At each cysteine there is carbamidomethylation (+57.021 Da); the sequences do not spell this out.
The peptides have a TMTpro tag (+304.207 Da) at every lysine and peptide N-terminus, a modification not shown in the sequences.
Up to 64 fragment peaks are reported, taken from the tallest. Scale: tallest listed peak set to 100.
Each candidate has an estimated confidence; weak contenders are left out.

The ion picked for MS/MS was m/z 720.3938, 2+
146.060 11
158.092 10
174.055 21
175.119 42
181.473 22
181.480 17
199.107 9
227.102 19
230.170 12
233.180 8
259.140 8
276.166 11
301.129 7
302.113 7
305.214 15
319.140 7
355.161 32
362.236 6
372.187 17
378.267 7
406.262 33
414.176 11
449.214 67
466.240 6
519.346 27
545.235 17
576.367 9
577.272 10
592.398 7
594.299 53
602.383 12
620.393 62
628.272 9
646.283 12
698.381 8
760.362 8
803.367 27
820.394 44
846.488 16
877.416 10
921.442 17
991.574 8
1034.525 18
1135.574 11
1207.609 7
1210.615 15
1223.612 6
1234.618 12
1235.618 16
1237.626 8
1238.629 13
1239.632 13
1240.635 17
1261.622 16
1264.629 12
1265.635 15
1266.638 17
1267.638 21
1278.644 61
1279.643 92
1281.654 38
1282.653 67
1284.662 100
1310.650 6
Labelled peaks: 175.12 y1 +R, 276.17 y2 +T, 466.24 y3 +W[Trp->Kynurenin], 594.30 y4 +Q, 820.39 y6 +PE, 921.44 y7 +T, 1034.53 y8 +L, 406.26 b1 +T, 519.35 b2 +L, 620.39 b3 +T, 846.49 b5 +PE, 158.09 y1-NH3, 259.14 y2-NH3, 449.21 y3-NH3, 577.27 y4-NH3, 803.37 y6-NH3, 602.38 b3-H2O, 378.27 a1, 592.40 a3, 355.16 internal-PEQ, 545.24 internal-PEQW[Trp->Kynurenin], 646.28 internal-PEQW[Trp->Kynurenin]T, 305.21 tag ion
Best hit: TLTPEQW[Trp->Kynurenin]TR - very likely, 90%
PTMs: oxidation to kynurenine on W7
Theoretical neutral mass: 1438.7741 Da
Cleavages seen: 7 of 8
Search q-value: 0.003
Protein: BolA-like protein 2 (Bola2, Q8BGS2)
Protein positions: 74-82
Taxon: Mus musculus

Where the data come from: Species listed for the study: Homo sapiens and Mus musculus. The sample: run type: fraction series; material: hippocampus; tmt channels: wild type and Crbn knockout mice (4 each); fraction: 10. The digestion used trypsin. Setup: Orbitrap Eclipse, HCD.